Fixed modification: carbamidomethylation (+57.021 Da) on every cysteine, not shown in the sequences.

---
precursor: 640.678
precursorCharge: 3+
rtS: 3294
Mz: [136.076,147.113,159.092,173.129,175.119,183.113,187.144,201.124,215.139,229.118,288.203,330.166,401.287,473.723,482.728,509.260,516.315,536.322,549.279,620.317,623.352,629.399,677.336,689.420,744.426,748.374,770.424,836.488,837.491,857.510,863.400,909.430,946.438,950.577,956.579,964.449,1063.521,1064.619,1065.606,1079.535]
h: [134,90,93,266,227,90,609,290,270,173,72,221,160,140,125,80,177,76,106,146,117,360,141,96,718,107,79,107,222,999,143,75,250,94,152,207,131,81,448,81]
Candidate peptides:
1. GHGPSIAGADTVLDLDLLR | almost certain
Modified residues: none; Formula: C83H138N24O28; Matched intensity: 66%; Bonds covered: 13 of 18; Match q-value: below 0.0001; Observed mass: 1919.012 Da; Residues whose order the peaks leave open: G1-I6
Fragment ions:
* 857.510 = y7+
* 744.426 = y6+
* 629.399 = y5+
* 201.124 = internal SI
* 173.129 = internal SI-CO
* 946.438 = b11-H2O+
* 175.119 = y1+
* 330.166 = b8-H2O++
* 964.449 = b11+
* 516.315 = y4+
* 229.118 = internal LD
* 401.287 = y3+
* 956.579 = y8+
* 620.317 = b7+
* 863.400 = b10+
* 677.336 = b8+
* 473.723 = b11-H2O++
* 1063.521 = b12+
* 482.728 = b11++
* 748.374 = b9+
* 549.279 = b6+
* 183.113 = internal SI-H2O
* 288.203 = y2+

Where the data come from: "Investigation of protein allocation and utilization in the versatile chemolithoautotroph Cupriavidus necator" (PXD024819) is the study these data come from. The material is from Cupriavidus necator H16. Sample details: strain: H16 (DSM 428); genome: GCA_000009285.2; material: whole cells; setting: chemostat steady state; medium: minimal medium, ammonium limitation (fructose carbon source); dilution rate: 0.25 per hour. Digestion: trypsin. How were the spectra acquired? On Q Exactive HF, using HCD.